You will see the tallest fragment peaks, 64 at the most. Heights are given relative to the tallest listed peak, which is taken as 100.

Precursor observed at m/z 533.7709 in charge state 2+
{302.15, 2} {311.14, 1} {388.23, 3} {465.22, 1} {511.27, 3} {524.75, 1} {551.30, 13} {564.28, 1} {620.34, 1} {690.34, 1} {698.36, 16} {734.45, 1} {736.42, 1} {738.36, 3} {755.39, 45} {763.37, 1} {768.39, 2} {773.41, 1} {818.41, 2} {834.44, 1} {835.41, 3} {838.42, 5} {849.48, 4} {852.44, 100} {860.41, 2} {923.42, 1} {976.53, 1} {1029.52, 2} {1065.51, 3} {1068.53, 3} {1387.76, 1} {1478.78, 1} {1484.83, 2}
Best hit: DVPGFYVNR
Match probability: 0.99
Other possibilities: none in contention
Monoisotopic mass: 1065.5243 Da
Intensity explained: 81%
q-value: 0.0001
Measured neutral mass: 1065.527 Da
Stretches of unproven order: D1-V2, V7-R9
Assignments: 388.23 -> y3, 551.30 -> y4, 698.36 -> y5, 755.39 -> y6, 852.44 -> y7, 738.36 -> y6-NH3, 835.41 -> y7-NH3, 302.15 -> int. PGF, 311.14 -> int. FY, 564.28 -> int. PGFYV

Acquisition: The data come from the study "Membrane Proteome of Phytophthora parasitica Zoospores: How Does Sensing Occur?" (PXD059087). The sample originates from Phytophthora nicotianae. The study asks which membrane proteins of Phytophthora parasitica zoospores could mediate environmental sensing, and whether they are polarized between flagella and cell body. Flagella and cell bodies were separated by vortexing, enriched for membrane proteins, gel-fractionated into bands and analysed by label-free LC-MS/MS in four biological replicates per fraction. Sample details: material: zoospore flagella membrane fraction; time: zoospore stage; medium: V8 liquid medium, then 2% water agar for 7 days, zoospores released in water; extract: membrane-enriched (Mem-PER), SDS-PAGE gel band in-gel tryptic digest. Digestion: trypsin. The peptides were measured on timsTOF Pro.